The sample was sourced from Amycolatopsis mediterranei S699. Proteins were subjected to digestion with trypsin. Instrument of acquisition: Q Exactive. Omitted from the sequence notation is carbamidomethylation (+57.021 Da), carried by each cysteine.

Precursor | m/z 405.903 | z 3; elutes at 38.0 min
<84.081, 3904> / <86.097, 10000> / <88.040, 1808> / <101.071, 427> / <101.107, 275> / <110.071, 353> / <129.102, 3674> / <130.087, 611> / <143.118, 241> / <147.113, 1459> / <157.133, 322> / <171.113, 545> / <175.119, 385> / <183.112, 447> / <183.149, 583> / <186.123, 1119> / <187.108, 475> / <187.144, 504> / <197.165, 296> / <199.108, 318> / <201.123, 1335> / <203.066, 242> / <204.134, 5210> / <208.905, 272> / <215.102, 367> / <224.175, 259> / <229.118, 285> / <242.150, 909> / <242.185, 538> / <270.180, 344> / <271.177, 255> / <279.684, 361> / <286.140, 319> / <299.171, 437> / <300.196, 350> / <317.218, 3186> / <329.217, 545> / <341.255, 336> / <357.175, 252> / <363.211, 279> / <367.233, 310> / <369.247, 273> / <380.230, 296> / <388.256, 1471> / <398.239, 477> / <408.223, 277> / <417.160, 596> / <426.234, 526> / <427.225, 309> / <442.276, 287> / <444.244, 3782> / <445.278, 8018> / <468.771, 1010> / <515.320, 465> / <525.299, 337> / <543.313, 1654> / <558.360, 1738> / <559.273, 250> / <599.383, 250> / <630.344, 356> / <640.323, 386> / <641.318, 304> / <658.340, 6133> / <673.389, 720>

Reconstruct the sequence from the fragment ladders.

The precursor m/z of 405.903 at charge 3+ translates to a neutral mass of 1214.687 Da.

y-ion series, C-terminus onward, starting at 19.018 (water plus a proton):
y1 147.113: +128.095 = K
y2 204.134: +57.021 = G
y3 317.218: +113.084 = L/I
y4 388.256: +71.038 = A
y5 445.278: +57.022 = G
y6 558.360: +113.082 = L/I
y7 673.389: +115.029 = D
The whole peptide (MH+) lies 542.31 above the last y ion, matching a stretch that the mass alone does not identify

b fragments, read from the N-terminus, starting with one proton (1.007):
b2 242.185: +241.178 = a gap that fits K + L/I (order open)
b3 329.217: +87.032 = S
b4 444.244: +115.027 = D
b5 543.313: +99.069 = V
b6 658.340: +115.027 = D

Reading, N- to C-terminus: {241.178}SDVDLGALGK (unresolved stretches are given as masses). L stands for leucine or isoleucine, which have the same mass.

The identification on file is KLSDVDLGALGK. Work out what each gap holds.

KL weighs 241.179, for the gap of 241.178.
The peptide's calculated mass is 1214.687 Da.

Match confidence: 0.99
Annotated peaks: [(147.113, "y1+"), (204.134, "y2+"), (317.218, "y3+"), (388.256, "y4+"), (445.278, "y5+"), (558.360, "y6+"), (279.684, "y6++"), (673.389, "y7+"), (242.185, "b2+"), (329.217, "b3+"), (444.244, "b4+"), (543.313, "b5+"), (658.340, "b6+"), (129.102, "y1-H2O+"), (130.087, "y1-NH3+"), (186.123, "y2-H2O+"), (187.108, "y2-NH3+"), (224.175, "b2-H2O+"), (426.234, "b4-H2O+"), (525.299, "b5-H2O+"), (640.323, "b6-H2O+"), (641.318, "b6-NH3+"), (101.107, "a1+"), (515.320, "a5+"), (630.344, "a6+"), (143.118, "int. LG-CO"), (171.113, "int. LG"), (183.112, "int. LS-H2O"), (201.123, "int. LS"), (203.066, "int. SD"), (215.102, "int. DV"), (229.118, "int. DL"), (242.150, "int. LGA"), (286.140, "int. DLG"), (299.171, "int. GALG"), (357.175, "int. DLGA"), (417.160, "int. SDVD"), (84.081, "Imm-K-NH3"), (86.097, "Imm-L/I"), (88.040, "Imm-D")]